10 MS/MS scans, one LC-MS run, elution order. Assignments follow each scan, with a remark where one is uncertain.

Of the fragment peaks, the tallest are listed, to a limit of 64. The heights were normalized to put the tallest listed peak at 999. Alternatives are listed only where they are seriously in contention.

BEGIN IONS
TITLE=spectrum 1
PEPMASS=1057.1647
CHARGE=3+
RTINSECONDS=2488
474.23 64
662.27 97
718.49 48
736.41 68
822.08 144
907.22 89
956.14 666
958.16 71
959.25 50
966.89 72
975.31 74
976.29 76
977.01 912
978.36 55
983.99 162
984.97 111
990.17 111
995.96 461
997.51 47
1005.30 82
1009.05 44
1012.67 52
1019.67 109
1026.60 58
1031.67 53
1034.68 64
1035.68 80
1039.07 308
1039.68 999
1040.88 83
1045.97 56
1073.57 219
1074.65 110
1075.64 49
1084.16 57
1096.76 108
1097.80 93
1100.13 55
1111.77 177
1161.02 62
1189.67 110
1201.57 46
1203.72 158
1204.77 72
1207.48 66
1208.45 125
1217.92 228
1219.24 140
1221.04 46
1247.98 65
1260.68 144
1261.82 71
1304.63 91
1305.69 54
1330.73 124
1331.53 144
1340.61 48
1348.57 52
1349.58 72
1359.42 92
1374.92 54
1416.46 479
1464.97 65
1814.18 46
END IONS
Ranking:
  GGAGPP[Oxidation]GPEGGKGPAGPP[Oxidation]GPP[Oxidation]GASGSPGLQGM[Oxidation]P[Oxidation]GER	0.25
  GGAGP[Oxidation]PGPEGGKGPAGPP[Oxidation]GPP[Oxidation]GASGSP[Oxidation]GLQGMP[Oxidation]GER	0.15
  something unlisted	0.60
Same sequence; the site is what is uncertain.
What each peak is (best match): 474.23: y(4); 718.49: b(9)-H2O; 736.41: b(9); 822.08: y(17)++; 907.22: y(19)++; 977.01: b(24)++; 978.36: b(12); 983.99: y(21)++; 995.96: y(33)+++; 1019.67: y(22)++; 1035.68: b(13); 1073.57: y(10); 1074.65: y(10) isotope; 1096.76: y(24)++; 1203.72: b(15); 1204.77: b(15) isotope; 1217.92: y(27)++; 1260.68: b(16); 1261.82: b(16) isotope; 1304.63: y(13); 1305.69: y(13) isotope; 1330.73: y(29)++; 1348.57: b(32)++; 1359.42: y(30)++

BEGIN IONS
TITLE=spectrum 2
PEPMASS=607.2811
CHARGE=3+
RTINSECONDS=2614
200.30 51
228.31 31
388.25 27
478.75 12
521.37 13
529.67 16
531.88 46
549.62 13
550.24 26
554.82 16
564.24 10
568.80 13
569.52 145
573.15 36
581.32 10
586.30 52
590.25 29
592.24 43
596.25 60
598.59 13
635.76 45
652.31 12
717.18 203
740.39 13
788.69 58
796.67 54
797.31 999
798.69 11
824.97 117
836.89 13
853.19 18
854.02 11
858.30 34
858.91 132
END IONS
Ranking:
  NIC[Carbamidomethyl]YVITH[Carbamidomethyl]GDAKDQE	0.50
  NIC[Carbamidomethyl]YVITHGD[Carbamidomethyl]AKDQE	0.15
  NIC[Carbamidomethyl]YVITHGDAK[Carbamidomethyl]DQE	0.05
  something unlisted	0.30
Same sequence; the site is what is uncertain.
What each peak is (best match): 200.30: a(2); 228.31: b(2); 388.25: b(3); 531.88: y(13)+++; 569.52: y(14)+++; 590.25: y(5); 635.76: y(11)++; 717.18: y(12)++; 797.31: y(13)++

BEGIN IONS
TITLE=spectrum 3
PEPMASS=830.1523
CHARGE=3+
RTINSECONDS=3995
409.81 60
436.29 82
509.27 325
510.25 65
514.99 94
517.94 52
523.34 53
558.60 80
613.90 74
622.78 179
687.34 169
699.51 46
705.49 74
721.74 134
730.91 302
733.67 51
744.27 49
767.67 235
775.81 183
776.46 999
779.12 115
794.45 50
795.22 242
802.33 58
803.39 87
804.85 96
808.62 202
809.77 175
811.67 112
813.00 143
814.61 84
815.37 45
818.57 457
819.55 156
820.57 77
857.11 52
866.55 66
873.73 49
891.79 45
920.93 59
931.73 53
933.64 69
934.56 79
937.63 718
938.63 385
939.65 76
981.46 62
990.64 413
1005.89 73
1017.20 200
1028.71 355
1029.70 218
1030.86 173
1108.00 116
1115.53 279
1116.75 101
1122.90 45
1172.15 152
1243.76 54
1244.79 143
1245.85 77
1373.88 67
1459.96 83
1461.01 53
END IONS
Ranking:
  RPIPISTTAPPIQ[Deamidated]SPLPVIPHQK	0.80
  RPIPISTTAPPIQSPLPVIPHQK at M+1	0.10
The extra dalton could be deamidation or an isotope peak.
Species: Mus musculus
What each peak is (best match): 509.27: y(4); 510.25: y(4) isotope; 514.99: y(9)++; 517.94: b(10)++; 558.60: y(10)++; 622.78: y(11)++ or b(12)++; 687.34: b(13)++; 730.91: b(14)++; 767.67: y(14)-H2O++; 776.46: y(14)++; 818.57: y(7); 819.55: y(7) isotope; 866.55: b(8); 931.73: y(8); 937.63: b(9); 938.63: b(9) isotope; 990.64: b(19)++; 1028.71: y(9); 1029.70: y(9) isotope; 1108.00: b(21)++; 1172.15: b(22)++; 1244.79: y(11) or b(12); 1373.88: b(13)

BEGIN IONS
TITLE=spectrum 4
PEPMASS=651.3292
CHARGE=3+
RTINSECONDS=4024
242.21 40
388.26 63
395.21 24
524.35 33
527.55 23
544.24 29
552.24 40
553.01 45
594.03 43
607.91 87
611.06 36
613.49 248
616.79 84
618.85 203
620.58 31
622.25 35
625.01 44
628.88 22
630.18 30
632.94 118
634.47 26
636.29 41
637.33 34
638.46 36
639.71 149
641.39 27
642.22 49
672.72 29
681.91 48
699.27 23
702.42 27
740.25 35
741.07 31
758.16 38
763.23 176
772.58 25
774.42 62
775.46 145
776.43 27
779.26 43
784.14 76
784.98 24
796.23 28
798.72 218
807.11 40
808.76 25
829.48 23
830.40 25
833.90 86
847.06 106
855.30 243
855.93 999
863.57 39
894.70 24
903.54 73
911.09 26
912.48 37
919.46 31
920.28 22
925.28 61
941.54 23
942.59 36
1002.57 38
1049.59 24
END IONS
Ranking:
  LKN[Deamidated]AYEESLEHLETFK	0.60
  LKNAYEESLEHLETFK at M+1	0.10
  something unlisted	0.30
The extra dalton could be deamidation or an isotope peak.
What each peak is (best match): 242.21: b(2); 395.21: y(3); 524.35: y(4); 552.24: y(9)++; 607.91: y(10)-H2O++ or y(15)-H2O+++; 616.79: y(10)++; 763.23: y(12)++; 774.42: y(6); 798.72: y(13)++; 847.06: y(14)-H2O++; 855.93: y(14)++; 1049.59: b(9)

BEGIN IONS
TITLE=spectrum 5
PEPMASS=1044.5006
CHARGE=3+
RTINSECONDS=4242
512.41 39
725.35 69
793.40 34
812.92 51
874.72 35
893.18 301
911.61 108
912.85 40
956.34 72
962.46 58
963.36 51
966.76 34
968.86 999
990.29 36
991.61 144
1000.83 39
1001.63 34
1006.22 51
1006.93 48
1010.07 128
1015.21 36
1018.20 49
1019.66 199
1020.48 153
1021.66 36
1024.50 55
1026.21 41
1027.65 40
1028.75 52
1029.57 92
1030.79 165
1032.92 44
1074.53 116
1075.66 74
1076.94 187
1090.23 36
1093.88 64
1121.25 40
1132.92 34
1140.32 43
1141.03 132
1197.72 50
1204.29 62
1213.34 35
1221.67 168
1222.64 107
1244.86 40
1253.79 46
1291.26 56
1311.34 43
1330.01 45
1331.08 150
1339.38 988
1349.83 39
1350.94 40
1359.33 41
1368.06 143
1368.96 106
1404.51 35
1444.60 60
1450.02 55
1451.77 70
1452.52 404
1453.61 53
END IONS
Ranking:
  NNPEPWNKLGPN[Deamidated]EQYKFYSVNVDYSK	0.60
  NNPEPWNKLGPNEQ[Deamidated]YKFYSVNVDYSK	0.30
Same sequence; the site is what is uncertain.
Species: Mus musculus
What each peak is (best match): 512.41: y(4); 725.35: y(6); 893.18: y(22)+++; 911.61: y(8); 968.86: y(24)+++; 991.61: y(16)++; 1029.57: b(17)++; 1074.53: y(9); 1076.94: y(18)++; 1141.03: y(19)++; 1197.72: y(20)++; 1204.29: b(20)++; 1221.67: y(10); 1222.64: y(10) isotope; 1339.38: y(22)++; 1349.83: y(11); 1350.94: y(11) isotope; 1368.06: b(23)++; 1452.52: y(24)++

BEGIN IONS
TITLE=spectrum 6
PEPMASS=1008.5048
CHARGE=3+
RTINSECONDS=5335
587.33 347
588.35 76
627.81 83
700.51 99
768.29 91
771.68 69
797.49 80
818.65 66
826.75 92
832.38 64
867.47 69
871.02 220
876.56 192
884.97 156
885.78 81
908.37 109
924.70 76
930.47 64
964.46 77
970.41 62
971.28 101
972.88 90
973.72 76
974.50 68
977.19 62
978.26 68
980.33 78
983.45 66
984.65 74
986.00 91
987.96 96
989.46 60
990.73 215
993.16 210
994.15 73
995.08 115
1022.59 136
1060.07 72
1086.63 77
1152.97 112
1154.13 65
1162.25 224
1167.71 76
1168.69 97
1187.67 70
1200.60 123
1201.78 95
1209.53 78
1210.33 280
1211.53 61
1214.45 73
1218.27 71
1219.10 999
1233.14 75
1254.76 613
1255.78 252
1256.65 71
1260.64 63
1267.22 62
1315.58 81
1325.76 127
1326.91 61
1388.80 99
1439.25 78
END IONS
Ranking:
  N[Deamidated]ADLHSGTELIVDNSMAPASDLALPLETK	0.70
  NADLHSGTELIVDN[Deamidated]SMAPASDLALPLETK	0.05
  something unlisted	0.25
Same sequence; the site is what is uncertain.
What each peak is (best match): 587.33: y(5); 588.35: y(5) isotope; 700.51: y(6); 771.68: y(7); 797.49: b(8); 876.56: b(17)-H2O++; 908.37: b(9)-H2O or y(26)+++; 993.16: y(19)++; 1022.59: b(10)-NH3; 1086.63: y(10); 1210.33: b(24)-H2O++; 1219.10: b(24)++; 1254.76: y(12); 1255.78: y(12) isotope; 1325.76: y(13); 1326.91: y(13) isotope; 1388.80: b(27)++; 1439.25: b(28)++

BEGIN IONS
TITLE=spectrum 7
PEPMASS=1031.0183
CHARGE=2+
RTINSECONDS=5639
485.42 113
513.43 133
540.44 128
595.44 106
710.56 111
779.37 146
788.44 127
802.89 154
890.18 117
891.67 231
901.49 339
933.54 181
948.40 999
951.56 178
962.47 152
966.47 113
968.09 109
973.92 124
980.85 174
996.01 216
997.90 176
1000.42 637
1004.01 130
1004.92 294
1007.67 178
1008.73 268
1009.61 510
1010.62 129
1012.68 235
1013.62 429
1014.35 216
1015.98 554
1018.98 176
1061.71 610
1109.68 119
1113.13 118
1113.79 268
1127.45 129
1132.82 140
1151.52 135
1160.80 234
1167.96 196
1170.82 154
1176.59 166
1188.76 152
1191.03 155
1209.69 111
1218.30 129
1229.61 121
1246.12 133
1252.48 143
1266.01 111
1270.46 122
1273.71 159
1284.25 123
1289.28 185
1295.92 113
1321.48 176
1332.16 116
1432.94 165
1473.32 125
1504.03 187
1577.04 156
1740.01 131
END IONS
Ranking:
  [Carbamidomethyl]-TNATITELVIGNEYYFR	0.75
  something unlisted	0.25
What each peak is: 485.42: y(3); 540.44: b(5)-H2O; 788.44: b(7); 891.67: y(6); 901.49: b(8); 948.40: y(7); 1000.42: b(9); 1061.71: y(8); 1113.79: b(10); 1160.80: y(9); 1170.82: b(11); 1273.71: y(10); 1504.03: y(12); 1577.04: b(14); 1740.01: b(15)

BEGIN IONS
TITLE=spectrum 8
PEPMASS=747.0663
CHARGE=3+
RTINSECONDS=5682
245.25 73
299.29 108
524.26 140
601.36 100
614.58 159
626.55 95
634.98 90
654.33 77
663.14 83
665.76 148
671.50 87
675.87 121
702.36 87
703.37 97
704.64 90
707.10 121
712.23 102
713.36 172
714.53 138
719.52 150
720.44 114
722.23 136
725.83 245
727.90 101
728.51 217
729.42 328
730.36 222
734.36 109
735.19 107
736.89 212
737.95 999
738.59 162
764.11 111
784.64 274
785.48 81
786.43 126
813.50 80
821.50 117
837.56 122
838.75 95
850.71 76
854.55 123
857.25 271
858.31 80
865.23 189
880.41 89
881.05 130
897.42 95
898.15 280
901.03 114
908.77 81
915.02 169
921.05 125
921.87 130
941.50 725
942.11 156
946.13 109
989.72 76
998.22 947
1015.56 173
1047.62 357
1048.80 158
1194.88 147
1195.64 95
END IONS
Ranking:
  MLISSEDVLH[Carbamidomethyl]SWAVPSLGLK	0.45
  MLISSE[Carbamidomethyl]DVLHSWAVPSLGLK	0.15
  MLISSED[Carbamidomethyl]VLHSWAVPSLGLK	0.10
  something unlisted	0.30
Same sequence; the site is what is uncertain.
What each peak is (best match): 245.25: b(2); 299.29: y(3)-H2O; 614.58: y(6); 626.55: y(11)++ or b(11)-H2O++; 728.51: b(12)++; 764.11: b(13)++; 784.64: y(8); 785.48: y(8) isotope; 813.50: b(14)++; 854.55: y(15)++; 898.15: y(16)++; 941.50: y(17)++; 998.22: y(18)++

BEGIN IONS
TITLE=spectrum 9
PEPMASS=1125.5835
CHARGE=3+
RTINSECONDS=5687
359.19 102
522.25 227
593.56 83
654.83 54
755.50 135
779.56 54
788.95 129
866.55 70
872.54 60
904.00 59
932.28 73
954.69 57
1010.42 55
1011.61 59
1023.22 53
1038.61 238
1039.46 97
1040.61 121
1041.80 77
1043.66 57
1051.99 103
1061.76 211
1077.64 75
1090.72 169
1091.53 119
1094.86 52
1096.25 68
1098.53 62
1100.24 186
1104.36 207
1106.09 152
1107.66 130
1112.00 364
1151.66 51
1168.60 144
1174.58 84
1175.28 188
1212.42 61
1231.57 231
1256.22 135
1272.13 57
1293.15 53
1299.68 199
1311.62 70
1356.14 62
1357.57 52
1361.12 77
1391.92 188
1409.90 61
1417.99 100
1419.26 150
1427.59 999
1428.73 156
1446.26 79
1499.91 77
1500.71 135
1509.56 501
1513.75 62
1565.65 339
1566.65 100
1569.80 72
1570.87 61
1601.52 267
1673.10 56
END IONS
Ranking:
  [Carbamidomethyl]-AALSAGKVPPETIDSVIVGNVMQSSSDAAYLAR	0.25
  AALSAGK[Carbamidomethyl]VPPETIDSVIVGNVMQSSSDAAYLAR	0.15
  something unlisted	0.60
Same sequence; the site is what is uncertain.
What each peak is (best match): 359.19: y(3); 522.25: y(4); 593.56: y(5); 755.50: b(8); 779.56: y(7); 866.55: y(8); 1038.61: b(21)++; 1040.61: y(10); 1041.80: y(10) isotope; 1098.53: y(21)++; 1104.36: b(22)++; 1168.60: y(11); 1299.68: y(12); 1356.14: b(27)++; 1391.92: b(28)++; 1427.59: b(29)++; 1499.91: b(30)-H2O++; 1565.65: b(31)++; 1569.80: y(15); 1570.87: y(15) isotope

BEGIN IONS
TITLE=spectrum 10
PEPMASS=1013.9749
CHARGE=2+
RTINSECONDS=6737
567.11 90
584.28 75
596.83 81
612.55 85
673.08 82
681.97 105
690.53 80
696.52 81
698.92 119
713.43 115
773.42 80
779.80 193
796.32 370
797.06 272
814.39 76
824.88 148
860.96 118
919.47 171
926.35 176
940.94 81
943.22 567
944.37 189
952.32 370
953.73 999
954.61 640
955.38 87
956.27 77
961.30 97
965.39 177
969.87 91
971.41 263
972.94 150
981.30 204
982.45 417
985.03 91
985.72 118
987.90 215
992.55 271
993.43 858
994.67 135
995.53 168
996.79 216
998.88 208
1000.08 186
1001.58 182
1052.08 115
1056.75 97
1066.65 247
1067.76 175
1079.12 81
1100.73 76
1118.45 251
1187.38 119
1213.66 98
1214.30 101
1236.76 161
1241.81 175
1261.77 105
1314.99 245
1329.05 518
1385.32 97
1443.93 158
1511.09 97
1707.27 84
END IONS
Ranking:
  [Carbamyl]-MM[Oxidation]DFETFLPMLQHISK	0.45
  [Carbamyl]-M[Oxidation]MDFETFLPMLQHISK	0.35
  something unlisted	0.20
Same sequence; the site is what is uncertain.
What each peak is (best match): 584.28: b(4); 612.55: y(5); 713.43: b(5); 796.32: y(13)++ or b(6)-H2O; 814.39: b(6); 953.73: y(8); 954.61: y(8) isotope; 961.30: b(7); 1066.65: y(9); 1067.76: y(9) isotope; 1213.66: y(10); 1314.99: y(11); 1443.93: y(12)

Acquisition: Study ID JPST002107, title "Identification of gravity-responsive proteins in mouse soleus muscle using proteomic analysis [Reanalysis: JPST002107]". This one is from Mus musculus. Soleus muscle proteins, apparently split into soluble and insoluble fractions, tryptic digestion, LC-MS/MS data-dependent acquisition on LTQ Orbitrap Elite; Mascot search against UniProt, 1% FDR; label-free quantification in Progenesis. Proteolytic enzyme: trypsin. Peptides were fragmented with CID and the spectra were recorded on LTQ Orbitrap Elite. Fragments were measured at unit resolution, so match them within 0.5 m/z.